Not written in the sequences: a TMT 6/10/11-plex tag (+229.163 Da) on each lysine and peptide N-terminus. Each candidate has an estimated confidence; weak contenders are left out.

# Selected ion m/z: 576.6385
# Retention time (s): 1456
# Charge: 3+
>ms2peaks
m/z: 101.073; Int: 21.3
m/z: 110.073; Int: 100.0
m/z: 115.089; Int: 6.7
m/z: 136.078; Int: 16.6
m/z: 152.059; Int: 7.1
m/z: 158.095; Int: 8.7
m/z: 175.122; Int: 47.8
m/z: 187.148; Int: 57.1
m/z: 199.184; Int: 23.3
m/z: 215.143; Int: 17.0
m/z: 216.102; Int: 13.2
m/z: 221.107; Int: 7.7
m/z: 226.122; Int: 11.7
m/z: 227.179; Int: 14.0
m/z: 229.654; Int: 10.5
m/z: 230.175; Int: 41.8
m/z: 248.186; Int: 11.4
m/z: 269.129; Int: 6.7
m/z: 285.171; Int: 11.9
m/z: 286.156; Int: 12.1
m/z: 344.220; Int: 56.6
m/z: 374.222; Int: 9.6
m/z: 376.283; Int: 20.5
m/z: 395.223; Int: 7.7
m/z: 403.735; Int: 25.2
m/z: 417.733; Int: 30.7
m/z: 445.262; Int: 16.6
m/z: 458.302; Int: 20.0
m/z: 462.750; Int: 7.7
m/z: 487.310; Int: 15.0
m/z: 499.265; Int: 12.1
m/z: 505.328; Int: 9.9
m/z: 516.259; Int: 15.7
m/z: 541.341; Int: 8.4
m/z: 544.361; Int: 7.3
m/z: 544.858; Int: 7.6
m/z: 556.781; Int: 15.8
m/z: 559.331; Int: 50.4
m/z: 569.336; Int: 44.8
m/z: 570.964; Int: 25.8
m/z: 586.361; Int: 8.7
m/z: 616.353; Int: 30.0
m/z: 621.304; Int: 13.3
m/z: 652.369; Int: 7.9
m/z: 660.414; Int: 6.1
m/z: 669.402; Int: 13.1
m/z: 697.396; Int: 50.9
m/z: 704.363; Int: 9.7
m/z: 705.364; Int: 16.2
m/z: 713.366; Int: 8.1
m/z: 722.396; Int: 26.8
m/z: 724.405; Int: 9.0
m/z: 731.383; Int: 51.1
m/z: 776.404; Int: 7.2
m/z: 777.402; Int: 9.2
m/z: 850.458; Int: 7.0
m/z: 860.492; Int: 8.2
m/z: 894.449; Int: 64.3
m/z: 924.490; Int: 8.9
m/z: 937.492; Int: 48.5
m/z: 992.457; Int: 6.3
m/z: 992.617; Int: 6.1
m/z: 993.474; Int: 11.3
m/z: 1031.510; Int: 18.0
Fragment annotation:
175.12 y1 +R
374.22 y3 +AQ
487.31 y4 +L
616.35 y5 +E
731.38 y6 +D
894.45 y7 +Y
1031.51 y8 +H
516.26 y8^2
344.22 b1 +N
569.34 b3 +PQ
697.40 b4 +Q
417.73 b5^2 +H
499.27 b6^2 +Y
556.78 b7^2 +D
621.30 b8^2 +E
777.40 b11^2 +LAQ
158.10 y1-17
285.17 y2-18
286.16 y2-17
713.37 y6-18
704.36 b10-18^2
541.34 a3
669.40 a4
570.96 precursor-17^3
101.07 imm Q
110.07 imm H
136.08 imm Y
230.18 cleaved tag
Candidate sequences:
  NPQQHYDELAQR, probability 90%
Molecular formula: C71[13C]4H115N22[15N]O24; Theoretical neutral mass: 1726.8590 Da; Error: +20.1 ppm; Stretches of unproven order: P2-Q3, A10-Q11

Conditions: Proteolytic enzyme: trypsin. For these spectra the fragmentation method was HCD.